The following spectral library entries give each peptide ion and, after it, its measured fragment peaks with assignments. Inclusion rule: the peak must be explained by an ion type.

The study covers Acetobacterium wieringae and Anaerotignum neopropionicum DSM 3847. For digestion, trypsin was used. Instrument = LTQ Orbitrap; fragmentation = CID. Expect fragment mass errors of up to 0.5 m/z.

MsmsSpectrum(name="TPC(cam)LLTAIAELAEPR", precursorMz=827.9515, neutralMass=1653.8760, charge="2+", peaks=[(272.2, 31, "y2"), (401.4, 52, "y3"), (557.3, 11, "a5"), (658.4, 16, "a6"), (686.6, 20, "b6"), (714.1, 36, "y6"), (739.5, 25, "b7-18"), (785.5, 94, "y7"), (870.4, 47, "b8"), (881.5, 7, "y8-17"), (898.6, 63, "y8"), (923.4, 16, "b9-18"), (941.4, 8, "b9"), (969.4, 36, "y9"), (1070.7, 54, "y10"), (1183.6, 66, "y11 or b11"), (1254.5, 100, "b12"), (1296.8, 9, "y12"), (1383.6, 46, "b13")])
Certainty: 99%